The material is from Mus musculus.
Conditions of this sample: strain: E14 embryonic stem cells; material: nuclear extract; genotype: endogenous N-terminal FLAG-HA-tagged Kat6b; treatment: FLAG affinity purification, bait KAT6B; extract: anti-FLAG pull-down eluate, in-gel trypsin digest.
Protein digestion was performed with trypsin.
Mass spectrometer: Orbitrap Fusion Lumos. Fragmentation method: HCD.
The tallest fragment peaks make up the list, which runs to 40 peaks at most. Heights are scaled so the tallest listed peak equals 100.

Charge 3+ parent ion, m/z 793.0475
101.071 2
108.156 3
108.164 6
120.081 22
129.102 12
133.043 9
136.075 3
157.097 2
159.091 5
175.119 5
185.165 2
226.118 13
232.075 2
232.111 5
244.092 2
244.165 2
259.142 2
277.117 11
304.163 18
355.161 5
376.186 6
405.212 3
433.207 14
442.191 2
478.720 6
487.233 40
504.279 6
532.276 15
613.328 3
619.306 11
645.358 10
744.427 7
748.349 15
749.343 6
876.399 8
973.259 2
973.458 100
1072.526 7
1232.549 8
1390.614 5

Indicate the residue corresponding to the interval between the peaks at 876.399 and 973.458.
The difference is 97.059, which corresponds to proline (P), residue mass 97.053.

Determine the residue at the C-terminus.
Arginine (R).

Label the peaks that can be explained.
973.458,y8
487.233,y8(2+)
120.081,immonium F
304.163,b3
532.276,b5
748.349,y6
433.207,b4
226.118,int. PQ
129.102,a2
619.306,y5
277.117,int. FE
645.358,b6
133.043,immonium C(cam)
1232.549,y10
876.399,y7
744.427,b7
1072.526,y9
376.186,int. VFE
478.720,y8-NH3(2+)
504.279,a5
355.161,int. PQE
1390.614,y12
175.119,y1
405.212,a4
244.092,int. DQ
101.071,immonium Q
232.075,int. AC(+57.02)
157.097,b2
442.191,int. PQES

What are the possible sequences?
GVFEVIVDQSAC(+57.02)VPQESVEER
Probability correct: 0.99
Other candidates: nothing close

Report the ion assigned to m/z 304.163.
The signal at m/z 304.163 is annotated b3: the first 3 residues (GVF), charge 1+.

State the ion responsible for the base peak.
m/z 973.458 = y8; the last 8 residues (PQESVEER), charge 1+.

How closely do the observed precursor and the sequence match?
Error in ppm: -2.6 (calculated m/z 793.0495).